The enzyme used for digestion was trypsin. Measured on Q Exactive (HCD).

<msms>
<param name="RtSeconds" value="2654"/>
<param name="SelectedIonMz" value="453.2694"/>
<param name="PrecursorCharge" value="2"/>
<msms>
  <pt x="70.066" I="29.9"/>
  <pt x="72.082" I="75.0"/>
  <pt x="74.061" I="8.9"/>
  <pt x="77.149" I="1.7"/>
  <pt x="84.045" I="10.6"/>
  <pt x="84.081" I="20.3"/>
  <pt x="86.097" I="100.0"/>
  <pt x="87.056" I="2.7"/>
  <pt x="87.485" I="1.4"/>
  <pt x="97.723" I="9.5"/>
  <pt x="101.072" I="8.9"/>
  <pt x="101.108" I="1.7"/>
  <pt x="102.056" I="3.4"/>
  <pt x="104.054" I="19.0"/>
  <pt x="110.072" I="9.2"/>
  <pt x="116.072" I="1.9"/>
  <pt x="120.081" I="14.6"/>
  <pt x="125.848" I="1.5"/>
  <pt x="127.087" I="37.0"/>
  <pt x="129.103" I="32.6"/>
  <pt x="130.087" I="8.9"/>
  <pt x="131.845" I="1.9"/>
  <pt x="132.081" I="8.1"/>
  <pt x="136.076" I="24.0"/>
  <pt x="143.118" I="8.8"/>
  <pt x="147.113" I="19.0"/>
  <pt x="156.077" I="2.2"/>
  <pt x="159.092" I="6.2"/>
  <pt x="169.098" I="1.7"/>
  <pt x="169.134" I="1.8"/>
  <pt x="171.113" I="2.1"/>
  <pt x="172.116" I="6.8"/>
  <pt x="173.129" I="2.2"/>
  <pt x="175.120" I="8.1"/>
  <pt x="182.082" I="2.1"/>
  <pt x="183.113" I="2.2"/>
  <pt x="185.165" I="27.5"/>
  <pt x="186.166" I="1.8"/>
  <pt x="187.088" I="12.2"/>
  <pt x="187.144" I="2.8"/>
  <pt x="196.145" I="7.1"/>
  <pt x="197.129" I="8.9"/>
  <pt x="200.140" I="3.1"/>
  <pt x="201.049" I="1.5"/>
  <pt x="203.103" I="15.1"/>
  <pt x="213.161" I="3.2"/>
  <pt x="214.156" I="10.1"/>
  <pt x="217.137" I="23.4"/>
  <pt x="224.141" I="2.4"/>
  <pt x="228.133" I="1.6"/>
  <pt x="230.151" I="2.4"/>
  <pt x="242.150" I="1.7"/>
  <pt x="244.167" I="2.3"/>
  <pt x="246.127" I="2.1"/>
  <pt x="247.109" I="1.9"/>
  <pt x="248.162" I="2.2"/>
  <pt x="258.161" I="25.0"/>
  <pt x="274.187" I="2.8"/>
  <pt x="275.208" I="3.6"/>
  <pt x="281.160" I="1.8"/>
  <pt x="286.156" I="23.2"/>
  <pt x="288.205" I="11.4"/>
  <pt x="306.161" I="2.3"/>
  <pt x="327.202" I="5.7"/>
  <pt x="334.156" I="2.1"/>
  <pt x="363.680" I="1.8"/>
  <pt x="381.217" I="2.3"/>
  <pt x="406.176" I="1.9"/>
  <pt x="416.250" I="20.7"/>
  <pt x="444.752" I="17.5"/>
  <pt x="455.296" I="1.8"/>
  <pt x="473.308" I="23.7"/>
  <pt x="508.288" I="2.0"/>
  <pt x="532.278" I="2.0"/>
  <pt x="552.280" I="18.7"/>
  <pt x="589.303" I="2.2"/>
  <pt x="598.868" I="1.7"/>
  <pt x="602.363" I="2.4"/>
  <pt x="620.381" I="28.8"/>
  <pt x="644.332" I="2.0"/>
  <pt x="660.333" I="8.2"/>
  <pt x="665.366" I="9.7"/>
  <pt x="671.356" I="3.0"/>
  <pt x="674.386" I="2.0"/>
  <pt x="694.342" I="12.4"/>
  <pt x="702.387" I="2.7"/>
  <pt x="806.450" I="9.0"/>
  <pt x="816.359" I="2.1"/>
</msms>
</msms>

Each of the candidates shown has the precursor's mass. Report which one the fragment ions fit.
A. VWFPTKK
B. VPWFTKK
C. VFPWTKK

Choice A (VWFPTKK).

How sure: fairly high, 90%
Peaks accounted for:
72.082 → immonium V
129.103 → y1-H2O
70.066 → immonium P
620.381 → y5
258.161 → a2
473.308 → y4
286.156 → b2
84.081 → immonium K-NH3
147.113 → y1
444.752 → precursor-NH3++
120.081 → immonium F
806.450 → y6
74.061 → immonium T
130.087 → y1-NH3
159.092 → immonium W
327.202 → int PTK
275.208 → y2
602.363 → y5-H2O
455.296 → y4-H2O
101.108 → immonium K